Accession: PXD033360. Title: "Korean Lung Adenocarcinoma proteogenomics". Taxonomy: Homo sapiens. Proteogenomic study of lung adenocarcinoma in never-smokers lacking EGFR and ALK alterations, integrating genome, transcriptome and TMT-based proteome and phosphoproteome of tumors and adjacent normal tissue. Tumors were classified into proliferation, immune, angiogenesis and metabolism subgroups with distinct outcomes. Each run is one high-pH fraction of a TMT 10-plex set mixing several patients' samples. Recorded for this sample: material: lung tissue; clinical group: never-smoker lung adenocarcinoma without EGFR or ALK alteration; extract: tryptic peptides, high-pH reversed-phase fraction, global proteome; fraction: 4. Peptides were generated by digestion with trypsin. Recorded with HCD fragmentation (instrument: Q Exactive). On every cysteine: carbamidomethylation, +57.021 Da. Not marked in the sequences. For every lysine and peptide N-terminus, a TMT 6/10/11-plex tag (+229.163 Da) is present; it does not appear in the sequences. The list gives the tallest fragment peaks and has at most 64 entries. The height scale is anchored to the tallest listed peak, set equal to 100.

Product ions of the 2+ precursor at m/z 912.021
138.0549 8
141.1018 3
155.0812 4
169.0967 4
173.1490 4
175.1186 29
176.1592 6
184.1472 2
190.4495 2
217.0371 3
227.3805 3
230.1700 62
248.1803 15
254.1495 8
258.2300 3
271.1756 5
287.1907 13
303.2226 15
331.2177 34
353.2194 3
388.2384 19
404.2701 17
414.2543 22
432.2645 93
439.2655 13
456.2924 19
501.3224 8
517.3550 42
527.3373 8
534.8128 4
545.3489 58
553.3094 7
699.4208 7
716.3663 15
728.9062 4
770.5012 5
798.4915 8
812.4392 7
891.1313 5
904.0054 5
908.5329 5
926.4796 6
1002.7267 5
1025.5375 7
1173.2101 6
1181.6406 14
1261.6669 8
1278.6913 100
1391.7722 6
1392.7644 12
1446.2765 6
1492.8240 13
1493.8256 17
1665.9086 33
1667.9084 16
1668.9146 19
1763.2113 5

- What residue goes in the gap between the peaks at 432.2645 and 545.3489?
  gap=113.0844; residue=leucine or isoleucine (L/I); residue mass=113.0841

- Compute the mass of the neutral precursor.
  Subtract 1.00728 from the m/z and multiply the result by 2: 1822.027 Da.

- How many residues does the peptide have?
  Residue count: 16.

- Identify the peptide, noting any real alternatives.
  TTLPGVVNGANNPAIR - secure, 99%

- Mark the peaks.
  141.1018 [int. PA-CO], 155.0812 [int. PG], 169.0967 [int. PA], 175.1186 [y1], 230.1700 [cleaved tag], 254.1495 [int. PGV], 271.1756 [y2-NH3], 303.2226 [a1], 331.2177 [b1], 353.2194 [int. PGVV], 404.2701 [a2], 414.2543 [b2-H2O], 432.2645 [b2], 439.2655 [y4-NH3], 456.2924 [y4], 517.3550 [a3], 527.3373 [b3-H2O], 545.3489 [b3], 553.3094 [y5-NH3], 699.4208 [b5], 770.5012 [a6], 798.4915 [b6], 812.4392 [y8], 926.4796 [y9], 1181.6406 [y12], 1261.6669 [y13-NH3], 1278.6913 [y13], 1391.7722 [y14], 1492.8240 [y15], 1493.8256 [y15 isotope]

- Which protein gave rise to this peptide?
  Acid sphingomyelinase-like phosphodiesterase 3b (SMPDL3B, Q92485), residues 308 to 323.